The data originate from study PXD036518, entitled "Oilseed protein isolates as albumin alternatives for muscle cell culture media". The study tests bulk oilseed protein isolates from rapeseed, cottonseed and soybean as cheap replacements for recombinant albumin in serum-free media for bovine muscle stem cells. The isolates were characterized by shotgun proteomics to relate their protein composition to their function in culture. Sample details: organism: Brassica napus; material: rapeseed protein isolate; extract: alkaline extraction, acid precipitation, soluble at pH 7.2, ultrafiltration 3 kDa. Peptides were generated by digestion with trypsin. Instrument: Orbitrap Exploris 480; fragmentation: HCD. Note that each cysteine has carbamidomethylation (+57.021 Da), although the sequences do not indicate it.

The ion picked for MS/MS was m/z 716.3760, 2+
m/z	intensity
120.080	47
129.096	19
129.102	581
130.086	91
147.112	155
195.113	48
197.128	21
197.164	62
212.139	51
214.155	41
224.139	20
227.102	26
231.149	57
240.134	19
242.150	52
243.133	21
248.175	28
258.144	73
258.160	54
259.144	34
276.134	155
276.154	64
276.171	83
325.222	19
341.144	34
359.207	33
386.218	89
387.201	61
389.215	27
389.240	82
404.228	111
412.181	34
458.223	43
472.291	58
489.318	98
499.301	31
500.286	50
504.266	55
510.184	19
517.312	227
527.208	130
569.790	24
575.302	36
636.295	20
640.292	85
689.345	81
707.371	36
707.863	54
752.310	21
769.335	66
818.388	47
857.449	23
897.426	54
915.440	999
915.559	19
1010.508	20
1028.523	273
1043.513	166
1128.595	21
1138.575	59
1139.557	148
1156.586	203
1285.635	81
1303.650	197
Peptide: KFQLPENADLEK, confident, 99%
Modified residues: none; Chemical formula: C64H102N16O21; Calculated monoisotopic mass: 1430.7405 Da; Intensity explained: 82%; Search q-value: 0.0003; Neutral mass: 1430.737 Da; Order taken from the database: none
Fragment ions: 120.08: imm(F); 129.10: y1-H2O+; 130.09: y1-NH3+; 147.11: y1+; 214.16: int. QL-CO; 227.10: int. PE; 242.15: int. QL; 243.13: int. LE; 248.18: a2+; 258.14: y2-H2O+; 258.16: b2-H2O+; 259.14: b2-NH3+; 276.13: int. FQ; 276.15: y2+; 276.17: b2+; 341.14: int. PEN; 386.22: b3-H2O+; 387.20: b3-NH3+; 389.22: int. FQL; 389.24: y3+; 404.23: b3+; 412.18: int. PENA; 458.22: y8++; 489.32: a4+; 499.30: b4-H2O+; 500.29: b4-NH3+; 504.27: y4+; 517.31: b4+; 527.21: int. PENAD; 575.30: y5+; 640.29: int. PENADL; 689.35: y6+; 707.37: precursor-H2O++; 707.86: precursor-NH3++; 818.39: y7+; 857.45: b7+; 897.43: y8-H2O+; 915.44: y8+; 1010.51: y9-H2O+; 1028.52: y9+; 1043.51: b9+; 1285.64: b11+; 1303.65: y11+